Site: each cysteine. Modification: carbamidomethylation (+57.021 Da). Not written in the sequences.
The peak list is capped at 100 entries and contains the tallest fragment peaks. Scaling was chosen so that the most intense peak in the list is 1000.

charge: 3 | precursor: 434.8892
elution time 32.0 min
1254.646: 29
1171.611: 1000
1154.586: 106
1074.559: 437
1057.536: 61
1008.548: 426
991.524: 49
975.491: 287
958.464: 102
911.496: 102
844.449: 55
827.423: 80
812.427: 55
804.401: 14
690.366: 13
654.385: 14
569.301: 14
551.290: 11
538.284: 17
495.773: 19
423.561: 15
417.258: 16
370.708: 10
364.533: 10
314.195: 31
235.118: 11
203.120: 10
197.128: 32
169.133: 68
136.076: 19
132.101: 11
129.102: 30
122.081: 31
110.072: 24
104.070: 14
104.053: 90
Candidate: MPVMHRNVRY
Assignment confidence: secure
Modified residues: none; Molecular formula: C56H91N19O13S2; Monoisotopic mass: 1301.6485 Da; Precursor error: -2.1 ppm; Share of listed intensity explained: 72%; Bonds covered: 5 of 9; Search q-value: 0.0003; Observed mass: 1301.646 Da
Fragment ions:
  1171.611 y9
  1074.559 y8
  975.491 y7
  1154.586 y9-NH3
  958.464 y7-NH3
  104.053 imm(M)
  827.423 y6-NH3
  169.133 internal PV-CO
  1057.536 y8-NH3
  844.449 y6
  197.128 internal PV
  110.072 imm(H)
  136.076 imm(Y)
  690.366 y5-NH3
  551.290 y4

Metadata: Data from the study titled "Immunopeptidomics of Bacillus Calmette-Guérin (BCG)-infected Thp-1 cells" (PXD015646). Sample details: organism: Homo sapiens infected with Mycobacterium bovis BCG; strain: THP-1; material: macrophage-like cells (PMA-differentiated); treatment: infection with BCG-GFP; extract: HLA class I-bound peptides (W6/32 immunoprecipitation); fraction: pooled odd HPLC fractions. Protease digestion: not performed. Instrument = Orbitrap Fusion Lumos.